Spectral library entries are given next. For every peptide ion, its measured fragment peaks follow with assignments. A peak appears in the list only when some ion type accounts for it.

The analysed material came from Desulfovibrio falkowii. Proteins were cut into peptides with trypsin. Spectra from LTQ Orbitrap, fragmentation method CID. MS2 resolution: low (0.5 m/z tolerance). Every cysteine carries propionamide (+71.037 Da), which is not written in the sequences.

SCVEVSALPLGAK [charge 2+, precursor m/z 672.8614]
485.3	64	y_5
598.4	53	y_6
629.4	81	y_12(2+)
747.1	97	b_7
756.3	100	y_8
984.4	94	y_10
1083.7	51	y_11
Certainty: 99%

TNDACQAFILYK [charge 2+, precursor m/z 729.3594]
331.2	62	b_3
385.1	17	b_4-NH3
536.0	20	y_4
559.1	31	b_5-NH3
622.0	14	y_10(2+)
665.3	18	y_5-H2O
683.1	79	y_5
719.9	93	precursor-H2O(2+)
754.3	34	y_6
1056.1	100	y_8
1056.9	26	y_8 iso1
1311.4	31	b_11
1356.6	21	y_11
Certainty: 98%

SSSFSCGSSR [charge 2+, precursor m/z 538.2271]
349.3	3	y_3
406.4	14	y_4
407.5	3	y_4 iso1
442.4	56	y_8-H2O(2+)
451.1	26	y_8(2+)
529.1	100	precursor-H2O(2+)
580.5	15	y_5
667.3	41	y_6
727.4	4	b_7
814.5	18	y_7 or b_8
901.4	22	y_8 or b_9
Certainty: 99%